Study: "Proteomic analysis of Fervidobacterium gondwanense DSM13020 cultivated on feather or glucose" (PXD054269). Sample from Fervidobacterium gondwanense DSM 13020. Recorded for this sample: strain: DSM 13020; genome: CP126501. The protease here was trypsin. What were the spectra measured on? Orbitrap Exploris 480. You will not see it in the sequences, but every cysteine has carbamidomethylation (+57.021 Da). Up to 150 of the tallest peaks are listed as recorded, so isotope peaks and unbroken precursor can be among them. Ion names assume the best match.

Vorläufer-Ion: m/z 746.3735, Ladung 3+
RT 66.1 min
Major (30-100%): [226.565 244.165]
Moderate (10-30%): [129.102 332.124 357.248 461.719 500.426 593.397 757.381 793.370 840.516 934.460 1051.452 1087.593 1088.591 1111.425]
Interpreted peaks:
y2+	244.165
y3+	357.248
y8+	840.516
b7+	793.370
b9+	1051.452
y1-H2O+	129.102
Proposed peptide: GKDTYEVEEVSCGDIVVLPK (90%)
Molecular formula: C97H157N23O35S; Calculated monoisotopic mass: 2236.0933 Da; Mass error: +2.4 ppm; Species: Fervidobacterium gondwanense; Precursor neutral mass: 2236.099 Da; Order not shown by the fragments: G1-V7, V10-C12, G13-V17, P19-K20